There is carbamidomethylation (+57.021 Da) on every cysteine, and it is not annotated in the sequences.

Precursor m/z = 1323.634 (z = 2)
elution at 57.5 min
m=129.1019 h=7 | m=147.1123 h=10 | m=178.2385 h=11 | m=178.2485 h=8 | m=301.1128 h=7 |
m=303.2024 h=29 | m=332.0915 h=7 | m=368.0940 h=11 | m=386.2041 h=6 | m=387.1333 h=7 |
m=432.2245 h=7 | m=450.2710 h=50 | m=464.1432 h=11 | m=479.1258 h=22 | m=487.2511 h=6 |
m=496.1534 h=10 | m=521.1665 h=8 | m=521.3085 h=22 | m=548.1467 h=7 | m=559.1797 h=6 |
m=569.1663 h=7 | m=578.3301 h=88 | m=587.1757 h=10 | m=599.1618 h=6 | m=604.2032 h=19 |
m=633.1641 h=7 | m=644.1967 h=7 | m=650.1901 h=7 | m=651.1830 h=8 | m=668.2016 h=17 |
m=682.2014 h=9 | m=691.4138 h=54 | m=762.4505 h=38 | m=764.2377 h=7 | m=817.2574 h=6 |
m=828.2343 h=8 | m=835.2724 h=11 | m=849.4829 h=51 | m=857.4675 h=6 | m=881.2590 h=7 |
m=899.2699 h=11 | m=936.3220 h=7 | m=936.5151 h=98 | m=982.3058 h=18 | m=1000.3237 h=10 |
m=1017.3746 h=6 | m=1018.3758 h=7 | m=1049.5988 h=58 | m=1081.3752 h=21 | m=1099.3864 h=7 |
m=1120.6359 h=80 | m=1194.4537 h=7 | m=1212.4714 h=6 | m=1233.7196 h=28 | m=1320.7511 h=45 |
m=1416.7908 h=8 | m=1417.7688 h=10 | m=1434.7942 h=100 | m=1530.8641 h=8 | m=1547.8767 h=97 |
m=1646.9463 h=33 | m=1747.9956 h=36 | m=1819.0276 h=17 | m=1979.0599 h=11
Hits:
  GDQM(diox)GM(ox)CATVINSLALSSALGAFGVK, high
Modifications: dioxidation on M4 and oxidation on M6; Calculated monoisotopic mass: 2645.2499 Da; Matched intensity: 88%; Cleavages seen: 22 of 25; Protein match: Uridylate kinase (pyrH, A0A2A6EDY8); Protein's organism: Prevotella intermedia; Residues whose order the peaks leave open: G1-Q3, G24-V25
Peak labels:
mz,ion
147.1123,y1
303.2024,y3
450.2710,y4
521.3085,y5
578.3301,y6
691.4138,y7
762.4505,y8
849.4829,y9
936.5151,y10
1049.5988,y11
1120.6359,y12
1233.7196,y13
1320.7511,y14
1434.7942,y15
1547.8767,y16
1646.9463,y17
1747.9956,y18
1819.0276,y19
1979.0599,y20
301.1128,b3
464.1432,b4
521.1665,b5
668.2016,b6
828.2343,b7
899.2699,b8
1000.3237,b9
1099.3864,b10
1212.4714,b11
129.1019,y1-H2O
1416.7908,y15-H2O
1417.7688,y15-NH3
1530.8641,y16-NH3
604.2032,b6-CH4SO
650.1901,b6-H2O
764.2377,b7-CH4SO
835.2724,b8-CH4SO
881.2590,b8-H2O
936.3220,b9-CH4SO
982.3058,b9-H2O
1081.3752,b10-H2O
1194.4537,b11-H2O
368.0940,internal M(diox)GM(ox)
386.2041,internal NSLA
496.1534,internal QM(diox)GM(ox)

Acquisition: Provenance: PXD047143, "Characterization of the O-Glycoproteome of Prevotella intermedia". The sample was prepared from Prevotella intermedia ATCC 25611 = DSM 20706. The sample: strain: ATCC 25611. Proteins were digested with trypsin. Recorded with HCD fragmentation (instrument: Orbitrap Fusion Lumos).